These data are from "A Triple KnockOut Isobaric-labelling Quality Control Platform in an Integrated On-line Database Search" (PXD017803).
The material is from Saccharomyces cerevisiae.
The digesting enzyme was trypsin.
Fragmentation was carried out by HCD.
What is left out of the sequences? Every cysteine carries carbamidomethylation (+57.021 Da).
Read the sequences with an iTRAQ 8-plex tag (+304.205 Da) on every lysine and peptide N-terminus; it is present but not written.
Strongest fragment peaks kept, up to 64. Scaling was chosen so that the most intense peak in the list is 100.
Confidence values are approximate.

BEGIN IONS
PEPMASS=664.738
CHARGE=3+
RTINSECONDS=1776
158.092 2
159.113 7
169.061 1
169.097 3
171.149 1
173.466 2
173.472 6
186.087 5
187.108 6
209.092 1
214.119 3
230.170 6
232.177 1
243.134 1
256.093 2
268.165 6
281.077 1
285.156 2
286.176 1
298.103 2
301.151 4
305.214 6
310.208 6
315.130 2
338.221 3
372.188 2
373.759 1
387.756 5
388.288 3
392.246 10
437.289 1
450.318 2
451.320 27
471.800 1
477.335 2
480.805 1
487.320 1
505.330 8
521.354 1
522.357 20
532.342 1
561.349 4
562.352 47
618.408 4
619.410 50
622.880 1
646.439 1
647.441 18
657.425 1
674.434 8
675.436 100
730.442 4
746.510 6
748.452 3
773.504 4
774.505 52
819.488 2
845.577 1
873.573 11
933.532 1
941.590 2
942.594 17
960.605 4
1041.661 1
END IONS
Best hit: SLGLVVSVNAEPAK (prob. 0.99)
Chemical formula: C75[13C]14H154N22[15N]2O26 | Matched intensity: 87% | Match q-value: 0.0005 | Taxon: Saccharomyces cerevisiae | Neutral mass: 1991.192 Da
Fragment assignments: 158.092 = internal NA-28, 159.113 = internal VS-28, 169.097 = internal PA, 186.087 = internal NA, 187.108 = internal VS, 214.119 = internal VN, 268.165 = internal VVS-18, 285.156 = internal VNA, 286.176 = internal VVS, 301.151 = internal SVN, 305.214 = cleaved tag, 310.208 = y3(2+), 315.130 = internal NAE, 372.188 = internal SVNA, 392.246 = b1, 451.320 = y1, 477.335 = a2, 487.320 = b2-18, 505.330 = b2, 522.357 = y2, 562.352 = b3, 619.410 = y3, 647.441 = a4, 657.425 = b4-18, 675.436 = b4, 730.442 = y4-18, 746.510 = a5, 748.452 = y4, 774.505 = b5, 819.488 = y5, 845.577 = a6, 873.573 = b6, 933.532 = y6, 942.594 = b7-18, 960.605 = b7, 1041.661 = b8-18